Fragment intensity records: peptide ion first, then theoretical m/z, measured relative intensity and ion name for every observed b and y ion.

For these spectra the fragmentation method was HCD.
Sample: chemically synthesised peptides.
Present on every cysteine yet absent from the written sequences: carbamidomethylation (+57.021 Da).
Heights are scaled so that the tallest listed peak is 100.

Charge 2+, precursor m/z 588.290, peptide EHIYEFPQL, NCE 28
peak 132.102 8 = y(1)
peak 260.160 6 = y(2)
peak 267.109 12 = b(2)
peak 357.213 34 = y(3)
peak 380.193 17 = b(3)
peak 410.187 2 = b(6)^2
peak 458.714 4 = b(7)^2
peak 504.282 4 = y(4)
peak 522.743 1 = b(8)^2
peak 543.256 6 = b(4)
peak 672.299 31 = b(5)
peak 819.367 100 = b(6)
peak 916.420 6 = b(7)
peak 1044.479 9 = b(8)

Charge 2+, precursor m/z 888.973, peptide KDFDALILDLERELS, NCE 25
peak 244.129 7 = b(2)
peak 391.198 4 = b(3)
peak 504.278 8 = y(4)
peak 506.225 19 = b(4)
peak 577.262 7 = b(5)
peak 633.320 5 = y(5)
peak 690.346 18 = b(6)
peak 715.388 7 = b(12)^2
peak 746.404 17 = y(6)
peak 779.909 23 = b(13)^2
peak 803.430 23 = b(7)
peak 836.451 100 = b(14)^2
peak 861.431 19 = y(7)
peak 916.514 12 = b(8)
peak 974.515 29 = y(8)
peak 1031.541 10 = b(9)
peak 1087.599 17 = y(9)
peak 1144.625 3 = b(10)
peak 1200.683 7 = y(10)
peak 1271.721 9 = y(11)
peak 1273.667 2 = b(11)
peak 1386.747 2 = y(12)
peak 1533.816 2 = y(13)
peak 1648.843 1 = y(14)

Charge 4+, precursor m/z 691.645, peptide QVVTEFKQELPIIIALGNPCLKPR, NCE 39
peak 175.119 25 = y(1)
peak 228.134 30 = b(2)
peak 272.172 58 = y(2)
peak 327.203 10 = b(3)
peak 337.194 5 = y(5)^2
peak 385.721 48 = y(6)^2
peak 400.267 20 = y(3)
peak 471.253 13 = y(8)^2
peak 513.351 16 = y(4)
peak 527.795 15 = y(9)^2
peak 563.313 24 = y(10)^2
peak 619.856 13 = y(11)^2
peak 650.351 4 = b(11)^2
peak 673.381 24 = y(5)
peak 676.398 12 = y(12)^2
peak 770.434 100 = y(6)
peak 781.466 4 = y(14)^2
peak 832.456 7 = b(7)
peak 884.477 26 = y(7)
peak 941.499 96 = y(8)
peak 1054.583 46 = y(9)
peak 1089.557 4 = b(9)
peak 1125.620 52 = y(10)
peak 1202.642 5 = b(10)
peak 1238.704 24 = y(11)
peak 1351.788 11 = y(12)

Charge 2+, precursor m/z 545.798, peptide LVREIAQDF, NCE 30
peak 166.086 100 = y(1)
peak 213.160 13 = b(2)
peak 281.113 75 = y(2)
peak 341.716 7 = b(6)^2
peak 369.261 9 = b(3)
peak 405.745 11 = b(7)^2
peak 409.172 6 = y(3)
peak 463.259 13 = b(8)^2
peak 498.303 19 = b(4)
peak 611.388 67 = b(5)
peak 682.425 85 = b(6)
peak 810.483 100 = b(7)
peak 878.437 14 = y(7)
peak 925.510 64 = b(8)

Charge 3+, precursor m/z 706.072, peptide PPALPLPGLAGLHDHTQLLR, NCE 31
peak 175.119 12 = y(1)
peak 195.113 5 = b(2)
peak 266.150 19 = b(3)
peak 288.203 3 = y(2)
peak 379.234 36 = b(4)
peak 384.230 3 = y(6)^2
peak 510.273 17 = y(8)^2
peak 529.346 3 = y(4)
peak 566.815 2 = y(9)^2
peak 589.371 7 = b(6)
peak 595.325 9 = y(10)^2
peak 617.869 2 = b(13)^2
peak 630.393 7 = y(5)
peak 630.844 7 = y(11)^2
peak 675.382 7 = b(14)^2
peak 715.897 3 = y(13)^2
peak 743.445 5 = b(8)
peak 743.912 2 = b(15)^2
peak 764.423 100 = y(14)^2
peak 767.452 26 = y(6)
peak 820.965 9 = y(15)^2
peak 856.529 3 = b(9)
peak 858.465 2 = b(17)^2
peak 869.492 74 = y(16)^2
peak 882.479 21 = y(7)
peak 926.034 10 = y(17)^2
peak 961.552 7 = y(18)^2
peak 971.549 3 = b(19)^2
peak 984.588 7 = b(11)
peak 1010.079 9 = y(19)^2
peak 1019.538 16 = y(8)
peak 1097.672 5 = b(12)
peak 1132.622 2 = y(9)
peak 1189.644 9 = y(10)
peak 1260.681 5 = y(11)
peak 1527.839 5 = y(14)

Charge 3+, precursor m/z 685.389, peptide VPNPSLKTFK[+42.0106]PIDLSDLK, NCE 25
peak 147.113 4 = y(1)
peak 197.128 10 = b(2)
peak 260.197 18 = y(2)
peak 311.171 10 = b(3)
peak 450.755 15 = y(8)^2
peak 535.808 4 = y(9)^2
peak 575.340 7 = y(5)
peak 577.832 17 = b(10)^2
peak 608.340 4 = b(6)
peak 682.900 4 = b(12)^2
peak 690.367 7 = y(6)
peak 723.914 4 = y(12)^2
peak 736.435 1 = b(7)
peak 740.414 7 = b(13)^2
peak 780.456 4 = y(13)^2
peak 803.451 1 = y(7)
peak 823.972 6 = y(14)^2
peak 872.498 100 = y(15)^2
peak 897.985 29 = b(16)^2
peak 900.504 47 = y(8)
peak 929.520 51 = y(16)^2
peak 954.527 3 = b(17)^2
peak 978.046 10 = y(17)^2
peak 984.551 1 = b(9)
peak 1070.609 4 = y(9)
peak 1154.657 7 = b(10)
peak 1318.725 3 = y(11)

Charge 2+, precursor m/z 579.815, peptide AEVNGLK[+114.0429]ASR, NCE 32
peak 175.119 8 = y(1)
peak 201.087 84 = b(2)
peak 262.151 12 = y(2)
peak 300.155 12 = b(3)
peak 333.188 29 = y(3)
peak 344.709 3 = y(5)^2
peak 373.219 8 = y(6)^2
peak 414.198 2 = b(4)
peak 430.241 15 = y(7)^2
peak 479.775 13 = y(8)^2
peak 575.326 41 = y(4)
peak 688.410 19 = y(5)
peak 745.432 72 = y(6)
peak 826.442 2 = b(7)
peak 859.474 100 = y(7)
peak 958.543 41 = y(8)

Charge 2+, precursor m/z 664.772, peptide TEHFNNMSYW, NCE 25
peak 205.097 100 = y(1)
peak 368.156 65 = b(3)
peak 437.679 4 = b(7)^2
peak 481.195 4 = b(8)^2
peak 515.225 7 = b(4)
peak 562.727 2 = b(9)^2
peak 629.268 8 = b(5)
peak 743.311 19 = b(6)
peak 874.351 35 = b(7)
peak 961.387 56 = y(7)
peak 1124.447 44 = b(9)

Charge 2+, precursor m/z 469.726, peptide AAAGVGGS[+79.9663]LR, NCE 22
peak 143.081 24 = b(2)
peak 175.119 4 = y(1)
peak 214.119 13 = b(3)
peak 271.140 21 = b(4)
peak 288.203 4 = y(2)
peak 334.660 9 = y(6)^2
peak 363.171 5 = y(7)^2
peak 370.208 25 = b(5)
peak 398.689 30 = y(8)^2
peak 427.230 3 = b(6)
peak 434.208 5 = y(9)^2
peak 512.223 8 = y(4)
peak 569.244 100 = y(5)
peak 668.313 17 = y(6)
peak 725.334 40 = y(7)
peak 796.371 29 = y(8)
peak 867.408 1 = y(9)

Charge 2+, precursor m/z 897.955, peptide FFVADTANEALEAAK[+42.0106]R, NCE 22
peak 175.119 22 = y(1)
peak 295.144 82 = b(2)
peak 345.224 36 = y(2)
peak 394.213 61 = b(3)
peak 416.262 47 = y(3)
peak 465.250 28 = b(4)
peak 487.299 72 = y(4)
peak 580.277 33 = b(5)
peak 608.320 3 = y(11)^2
peak 616.341 77 = y(5)
peak 681.324 29 = b(6)
peak 701.352 16 = y(13)^2
peak 729.425 51 = y(6)
peak 750.886 63 = y(14)^2
peak 752.361 23 = b(7)
peak 800.462 85 = y(7)
peak 824.420 8 = y(15)^2
peak 866.404 15 = b(8)
peak 929.505 40 = y(8)
peak 995.447 30 = b(9)
peak 1043.548 100 = y(9)
peak 1066.484 24 = b(10)
peak 1114.585 68 = y(10)
peak 1179.568 26 = b(11)
peak 1215.633 65 = y(11)
peak 1308.611 20 = b(12)
peak 1330.660 76 = y(12)
peak 1379.648 14 = b(13)
peak 1401.697 85 = y(13)
peak 1450.685 14 = b(14)
peak 1500.765 20 = y(14)
peak 1620.790 9 = b(15)

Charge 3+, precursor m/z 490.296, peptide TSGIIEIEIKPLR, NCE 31
peak 175.119 9 = y(1)
peak 189.087 36 = b(2)
peak 246.108 13 = b(3)
peak 257.179 1 = y(4)^2
peak 313.721 7 = y(5)^2
peak 359.193 4 = b(4)
peak 378.242 5 = y(6)^2
peak 385.256 54 = y(3)
peak 434.784 42 = y(7)^2
peak 472.277 2 = b(5)
peak 499.306 42 = y(8)^2
peak 513.351 35 = y(4)
peak 555.848 100 = y(9)^2
peak 601.319 1 = b(6)
peak 612.390 14 = y(10)^2
peak 626.435 40 = y(5)
peak 640.900 58 = y(11)^2
peak 684.417 24 = y(12)^2
peak 755.477 61 = y(6)
peak 868.561 46 = y(7)
peak 997.604 44 = y(8)
peak 1110.688 14 = y(9)

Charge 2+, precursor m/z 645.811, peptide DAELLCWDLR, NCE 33
peak 175.119 18 = y(1)
peak 187.071 70 = b(2)
peak 288.203 63 = y(2)
peak 316.114 97 = b(3)
peak 375.174 5 = y(5)^2
peak 403.230 11 = y(3)
peak 429.198 24 = b(4)
peak 431.716 4 = y(6)^2
peak 488.258 1 = y(7)^2
peak 542.282 5 = b(5)
peak 589.309 29 = y(4)
peak 749.340 100 = y(5)
peak 862.424 93 = y(6)
peak 975.508 47 = y(7)
peak 1104.551 12 = y(8)

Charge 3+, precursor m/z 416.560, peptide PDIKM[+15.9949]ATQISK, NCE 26
peak 147.113 33 = y(1)
peak 213.087 49 = b(2)
peak 227.637 4 = b(4)^2
peak 234.145 49 = y(2)
peak 288.671 4 = y(5)^2
peak 301.154 14 = b(5)^2
peak 326.171 18 = b(3)
peak 336.673 12 = b(6)^2
peak 347.229 25 = y(3)
peak 387.197 8 = b(7)^2
peak 397.707 4 = y(7)^2
peak 451.226 22 = b(8)^2
peak 454.266 16 = b(4)
peak 461.755 47 = y(8)^2
peak 475.287 24 = y(4)
peak 507.768 4 = b(9)^2
peak 518.297 53 = y(9)^2
peak 551.284 6 = b(10)^2
peak 575.810 100 = y(10)^2
peak 601.301 2 = b(5)
peak 647.372 43 = y(6)
peak 672.339 6 = b(6)
peak 773.386 4 = b(7)
peak 794.408 25 = y(7)
peak 901.445 12 = b(8)
peak 922.503 6 = y(8)

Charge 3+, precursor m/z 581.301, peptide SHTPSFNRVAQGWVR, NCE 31
peak 175.119 7 = y(1)
peak 225.098 56 = b(2)
peak 326.146 18 = b(3)
peak 517.288 2 = y(4)
peak 645.347 1 = y(5)
peak 660.352 5 = y(11)^2
peak 708.878 100 = y(12)^2
peak 716.384 4 = y(6)
peak 759.402 45 = y(13)^2
peak 815.452 3 = y(7)